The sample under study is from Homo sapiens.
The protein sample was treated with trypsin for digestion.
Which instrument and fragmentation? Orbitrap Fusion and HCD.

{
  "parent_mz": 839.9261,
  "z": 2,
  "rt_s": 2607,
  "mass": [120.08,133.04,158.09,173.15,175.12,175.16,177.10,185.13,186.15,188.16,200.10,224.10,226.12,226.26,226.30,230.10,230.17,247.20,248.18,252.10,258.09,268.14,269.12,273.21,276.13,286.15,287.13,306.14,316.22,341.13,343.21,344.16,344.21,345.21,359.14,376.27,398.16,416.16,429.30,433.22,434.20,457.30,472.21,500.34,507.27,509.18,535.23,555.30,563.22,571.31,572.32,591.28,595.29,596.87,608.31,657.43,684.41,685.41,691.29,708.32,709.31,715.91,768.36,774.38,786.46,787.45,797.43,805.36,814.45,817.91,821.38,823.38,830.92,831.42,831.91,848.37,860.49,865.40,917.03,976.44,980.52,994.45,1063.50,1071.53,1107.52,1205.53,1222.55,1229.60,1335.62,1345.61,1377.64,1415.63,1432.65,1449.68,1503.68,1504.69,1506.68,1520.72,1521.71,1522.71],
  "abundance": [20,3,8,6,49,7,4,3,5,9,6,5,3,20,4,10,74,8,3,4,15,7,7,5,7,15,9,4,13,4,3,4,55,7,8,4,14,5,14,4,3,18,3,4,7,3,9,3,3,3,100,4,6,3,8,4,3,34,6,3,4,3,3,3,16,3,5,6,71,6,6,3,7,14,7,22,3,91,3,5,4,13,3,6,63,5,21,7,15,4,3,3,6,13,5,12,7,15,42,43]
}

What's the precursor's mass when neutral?
It is 1677.838 Da, since (m/z − 1.00728) × 2 gives that value.

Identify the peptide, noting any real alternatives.
(tmt)-NLDLEPC(cam)TGFQR, secure

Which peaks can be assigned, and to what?
120.08 (imm F), 133.04 (imm C(cam)), 158.09 (y_1-NH3), 175.12 (y_1), 230.10 (internal-PC(cam)-CO), 230.17 (intact tag), 258.09 (internal-PC(cam)), 276.13 (internal-FQ), 286.15 (y_2-NH3), 306.14 (internal-TGF), 316.22 (a_1), 341.13 (internal-PC(cam)T-H2O), 344.21 (b_1), 359.14 (internal-PC(cam)T), 416.16 (internal-PC(cam)TG), 429.30 (a_2), 433.22 (y_3-NH3), 434.20 (internal-TGFQ), 457.30 (b_2), 507.27 (y_4), 555.30 (b_3-NH3), 563.22 (internal-PC(cam)TGF), 572.32 (b_3), 591.28 (y_5-NH3), 608.31 (y_5), 685.41 (b_4), 691.29 (internal-PC(cam)TGFQ), 786.46 (a_5), 797.43 (b_5-NH3), 814.45 (b_5), 830.92 (precursor-H2O²⁺), 831.42 (precursor-H2O²⁺ M+1), 848.37 (y_7-NH3), 865.40 (y_7), 976.44 (y_8-H2O), 994.45 (y_8), 1071.53 (b_7), 1107.52 (y_9), 1205.53 (y_10-NH3), 1222.55 (y_10), 1229.60 (b_9), 1335.62 (y_11)

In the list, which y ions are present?
y1, y4, y5, y7, y8, y9, y10 and y11.